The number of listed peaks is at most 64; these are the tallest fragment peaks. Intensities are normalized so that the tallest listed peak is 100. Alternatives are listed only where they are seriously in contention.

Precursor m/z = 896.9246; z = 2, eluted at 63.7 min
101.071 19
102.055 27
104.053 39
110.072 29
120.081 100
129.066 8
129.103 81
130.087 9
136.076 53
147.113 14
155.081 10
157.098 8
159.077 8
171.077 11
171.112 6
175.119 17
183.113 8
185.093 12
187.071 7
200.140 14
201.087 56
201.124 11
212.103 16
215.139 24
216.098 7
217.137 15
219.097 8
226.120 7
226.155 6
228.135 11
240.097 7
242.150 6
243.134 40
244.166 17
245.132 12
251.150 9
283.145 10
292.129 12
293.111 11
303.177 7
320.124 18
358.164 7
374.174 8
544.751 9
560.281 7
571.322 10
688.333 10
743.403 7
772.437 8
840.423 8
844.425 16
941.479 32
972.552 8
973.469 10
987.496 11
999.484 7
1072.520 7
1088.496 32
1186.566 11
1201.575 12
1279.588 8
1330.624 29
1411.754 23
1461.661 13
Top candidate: KLEEGMGVEDLEMLEA
Match probability: 0.99
PTMs: none
Molecular formula: C75H125N17O29S2
Calculated mass: 1791.8271 Da
Precursor mass error: +4.2 ppm
Matched intensity: 25%
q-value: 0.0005
From protein: Probable ribosome biogenesis protein RLP24 (RpL24-like, Q9VGN9)
Residues: 176-191
Taxon: Drosophila melanogaster
Residues whose order the peaks leave open: K1-M6, G7-V8, E15-A16
Fragment matches: 102.055 immonium E; 104.053 immonium M; 201.087 y2-H2O+; 219.097 y2+; 358.164 internal-EDL; 374.174 internal-LEM; 544.751 b10++; 688.333 b6+; 844.425 b8+; 973.469 b9+; 1088.496 b10+; 1201.575 b11+; 1330.624 b12+; 1461.661 b13+

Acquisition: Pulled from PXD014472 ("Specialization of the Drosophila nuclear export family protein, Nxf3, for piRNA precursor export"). The origin of the sample is Drosophila melanogaster. Ovaries from about 100 w1118 flies lysed in RIPA buffer, Nxf3 immunoprecipitated with an antibody on protein A/G magnetic beads, trypsin-digested on beads, analysed on a Q Exactive HF and searched with SequestHT in Proteome Discoverer 2.2. Experimental condition: strain: w1118; material: ovary; genotype: wild type (control); time: 3-5 days old; treatment: Nxf3 immunoprecipitation; extract: anti-Nxf3 immunoprecipitate, on-bead trypsin digest. The proteins were cleaved with trypsin. Setup: Q Exactive HF, HCD.